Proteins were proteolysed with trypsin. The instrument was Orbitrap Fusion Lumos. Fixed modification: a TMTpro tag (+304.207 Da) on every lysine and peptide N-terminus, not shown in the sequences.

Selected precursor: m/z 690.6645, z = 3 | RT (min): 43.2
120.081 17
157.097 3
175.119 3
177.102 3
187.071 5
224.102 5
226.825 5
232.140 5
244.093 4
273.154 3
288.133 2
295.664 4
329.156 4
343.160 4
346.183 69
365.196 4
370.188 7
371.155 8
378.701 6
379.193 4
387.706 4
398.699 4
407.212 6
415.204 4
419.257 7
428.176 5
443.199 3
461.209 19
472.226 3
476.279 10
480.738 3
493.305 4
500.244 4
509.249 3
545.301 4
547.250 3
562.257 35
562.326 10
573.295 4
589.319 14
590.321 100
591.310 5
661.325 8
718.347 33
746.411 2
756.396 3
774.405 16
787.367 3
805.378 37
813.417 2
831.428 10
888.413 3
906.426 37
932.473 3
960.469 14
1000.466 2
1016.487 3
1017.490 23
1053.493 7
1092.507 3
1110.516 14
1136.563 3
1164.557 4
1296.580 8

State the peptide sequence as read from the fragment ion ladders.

For precursor m/z 690.6645 and charge 3+: neutral mass 2068.972 Da.

From a start of water plus a proton (19.018), the y ions read from the C-terminal end:
y1 175.119: +156.101 = R
y2 232.140: +57.021 = G
y3 346.183: +114.043 = N
y4 461.209: +115.026 = possibly D
y5 562.257: +101.048 = T
y6 661.325: +99.068 = V
y7 718.347: +57.022 = G
y8 805.378: +87.031 = S
y9 906.426: +101.048 = T
y10 1053.493: +147.067 = F
y11 1110.516: +57.023 = G
y 1296.580: +186.064 = maybe W, or A + D, or E + G; order not shown
The gap from the last y ion to the whole peptide (MH+) is 773.40, which corresponds to a stretch that the mass alone does not identify

b ladder from the N-terminus, baseline proton = 1.007:
b1 419.257: +418.250 = N with the terminal +304.21
b2 476.279: +57.022 = G
b3 590.321: +114.042 = N
b5 774.405: +184.084 = maybe P + S; order not shown
b6 831.428: +57.023 = G
b7 960.469: +129.041 = E
b8 1017.490: +57.021 = G
b9 1164.557: +147.067 = F

Partial sequence: NGN[184.084]GEGFTSGVT[115.026]NGR.

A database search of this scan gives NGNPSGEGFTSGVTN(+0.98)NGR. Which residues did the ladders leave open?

- PS: calculated 184.085, observed 184.084
- N(+0.98): calculated 115.027, observed 115.026
Total: 2068.973 Da calculated, 2068.972 Da from the precursor.

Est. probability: 98%
Identified fragments: 590.321: b3, 346.183: y3, 906.426: y9, 805.378: y8, 562.257: y5, 718.347: y7, 1017.490: b8, 461.209: y4, 120.081: immonium F, 774.405: b5, 1110.516: y11, 960.469: b7, 831.428: b6, 476.279: b2, 562.326: a3, 661.325: y6, 371.155: internal-PSGE, 1296.580: y13, 1053.493: y10, 419.257: b1, 428.176: internal-PSGEG, 232.140: y2, 187.071: internal-GE, 244.093: internal-GEG, 573.295: b3-17, 329.156: y3-17, 1164.557: b9, 888.413: y9-18, 932.473: a7, 443.199: y4-18, 175.119: y1, 756.396: b5-18, 1092.507: y11-18, 547.250: y11-17^2, 787.367: y8-18, 157.097: internal-GV, 1136.563: a9, 746.411: a5, 813.417: b6-18, 1000.466: b8-17